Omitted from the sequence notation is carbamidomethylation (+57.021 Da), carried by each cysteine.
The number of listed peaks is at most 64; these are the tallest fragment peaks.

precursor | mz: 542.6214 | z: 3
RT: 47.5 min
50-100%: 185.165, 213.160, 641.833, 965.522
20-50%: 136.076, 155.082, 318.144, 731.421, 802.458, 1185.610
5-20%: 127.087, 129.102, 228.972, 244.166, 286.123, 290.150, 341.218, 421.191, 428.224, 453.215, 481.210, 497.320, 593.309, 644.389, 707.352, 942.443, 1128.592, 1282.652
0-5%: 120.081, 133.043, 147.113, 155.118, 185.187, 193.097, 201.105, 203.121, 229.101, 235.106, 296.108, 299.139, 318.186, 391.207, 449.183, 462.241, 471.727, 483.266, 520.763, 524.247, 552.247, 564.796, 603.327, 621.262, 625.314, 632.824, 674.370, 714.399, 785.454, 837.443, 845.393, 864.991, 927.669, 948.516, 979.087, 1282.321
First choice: IVMPGYYASFRPPK
Confidence in the match: 0.99
Modified residues: none
Calculated monoisotopic mass: 1624.8436 Da
Precursor error: -0.7 ppm
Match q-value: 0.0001
Observed mass: 1624.842 Da
Interpreted peaks: 147.113 is y1; 244.166 is y2; 341.218 is y3; 497.320 is y4; 644.389 is y5; 731.421 is y6; 802.458 is y7; 965.522 is y8; 483.266 is y8^2+; 1128.592 is y9; 564.796 is y9^2+; 1185.610 is y10; 593.309 is y10^2+; 1282.652 is y11; 641.833 is y11^2+; 428.224 is y11^3+; 707.352 is y12^2+; 213.160 is b2; 129.102 is y1-H2O; 714.399 is y6-NH3; 632.824 is y11-H2O^2+; 185.165 is a2; 127.087 is internal PG-CO; 155.082 is internal PG; 201.105 is internal MP-CO; 229.101 is internal MP; 235.106 is internal YA; 286.123 is internal MPG; 318.144 is internal PGY; 391.207 is internal SFR; 449.183 is internal MPGY; 481.210 is internal PGYY; 552.247 is internal PGYYA; 120.081 is imm F; 136.076 is imm Y

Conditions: Recorded for this sample: organism: Metallosphaera javensis; material: whole cells; treatment: none (host monoculture). The digestion used trypsin. Setup: Orbitrap Exploris 480, HCD.